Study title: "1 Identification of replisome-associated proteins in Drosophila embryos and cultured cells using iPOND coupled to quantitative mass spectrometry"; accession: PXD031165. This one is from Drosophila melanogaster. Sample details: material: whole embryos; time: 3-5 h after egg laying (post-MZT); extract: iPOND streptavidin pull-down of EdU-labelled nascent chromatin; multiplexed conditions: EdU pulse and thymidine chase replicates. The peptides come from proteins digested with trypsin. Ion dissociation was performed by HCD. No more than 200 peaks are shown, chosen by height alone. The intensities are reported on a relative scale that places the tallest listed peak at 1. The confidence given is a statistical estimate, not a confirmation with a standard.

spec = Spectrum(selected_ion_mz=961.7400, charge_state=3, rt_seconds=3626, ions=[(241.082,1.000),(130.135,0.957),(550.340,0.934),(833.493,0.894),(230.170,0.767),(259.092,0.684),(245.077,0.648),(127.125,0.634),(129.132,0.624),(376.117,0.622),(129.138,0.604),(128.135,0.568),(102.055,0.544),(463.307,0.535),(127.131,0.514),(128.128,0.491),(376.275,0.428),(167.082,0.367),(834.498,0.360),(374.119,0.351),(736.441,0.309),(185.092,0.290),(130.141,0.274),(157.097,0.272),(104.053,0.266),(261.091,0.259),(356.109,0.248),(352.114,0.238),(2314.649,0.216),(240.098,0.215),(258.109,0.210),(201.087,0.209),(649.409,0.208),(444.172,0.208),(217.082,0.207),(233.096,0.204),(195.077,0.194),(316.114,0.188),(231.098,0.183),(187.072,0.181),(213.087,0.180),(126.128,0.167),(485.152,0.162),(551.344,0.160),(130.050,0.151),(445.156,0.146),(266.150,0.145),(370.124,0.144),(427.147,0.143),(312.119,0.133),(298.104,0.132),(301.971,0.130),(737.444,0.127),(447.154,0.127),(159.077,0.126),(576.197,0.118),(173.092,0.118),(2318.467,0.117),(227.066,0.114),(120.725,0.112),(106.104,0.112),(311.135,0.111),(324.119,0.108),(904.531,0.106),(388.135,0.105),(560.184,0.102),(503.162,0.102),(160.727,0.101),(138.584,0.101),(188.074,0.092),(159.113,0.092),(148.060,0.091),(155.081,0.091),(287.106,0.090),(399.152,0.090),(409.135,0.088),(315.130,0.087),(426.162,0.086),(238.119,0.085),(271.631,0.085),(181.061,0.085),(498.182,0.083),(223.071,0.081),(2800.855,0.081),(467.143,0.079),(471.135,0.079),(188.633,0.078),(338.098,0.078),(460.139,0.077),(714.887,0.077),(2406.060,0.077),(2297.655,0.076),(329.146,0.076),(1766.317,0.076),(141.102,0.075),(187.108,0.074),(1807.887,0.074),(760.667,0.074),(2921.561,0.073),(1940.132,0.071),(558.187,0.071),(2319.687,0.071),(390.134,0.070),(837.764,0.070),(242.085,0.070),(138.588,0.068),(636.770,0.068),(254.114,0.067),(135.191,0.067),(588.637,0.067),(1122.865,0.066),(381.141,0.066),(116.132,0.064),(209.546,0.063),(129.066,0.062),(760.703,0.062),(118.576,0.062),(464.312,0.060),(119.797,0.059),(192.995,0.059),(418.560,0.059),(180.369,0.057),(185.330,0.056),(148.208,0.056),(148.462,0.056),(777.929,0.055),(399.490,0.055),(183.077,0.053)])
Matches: {"MEDAEQADEEDEEEEEAAPSVSSK(+229.16)": 0.90}
Modified residues: a TMT 6/10/11-plex tag on K24 | Calculated monoisotopic mass: 2882.1974 Da | Matched intensity: 55% | Bond coverage: 11 of 23 | Taxon: Drosophila melanogaster | Observed mass: 2882.198 Da | Order not shown by the fragments: M1-E2, Q6-A17
Fragment ions: {"102.055": "immonium E", "104.053": "immonium M", "126.128": "reporter", "127.125": "reporter", "127.131": "reporter", "128.128": "reporter", "128.135": "reporter", "129.132": "reporter", "129.138": "reporter", "130.135": "reporter", "130.141": "reporter", "230.170": "tag ion", "233.096": "a2", "261.091": "b2", "298.104": "int. EDA-H2O", "311.135": "int. AEQ-H2O", "315.130": "int. QAD", "316.114": "int. EDA", "329.146": "int. AEQ", "356.109": "int. DEE-H2O", "370.124": "int. EEE-H2O", "374.119": "int. DEE", "376.117": "b3", "376.275": "y1", "388.135": "int. EEE", "444.172": "int. DAEQ", "445.156": "int. EDAE", "447.154": "b4", "463.307": "y2", "464.312": "y2 isotope", "503.162": "int. EEDE", "550.340": "y3", "551.344": "y3 isotope", "558.187": "b5-H2O", "576.197": "b5", "649.409": "y4", "736.441": "y5", "737.444": "y5 isotope", "833.493": "y6", "834.498": "y6 isotope", "904.531": "y7"}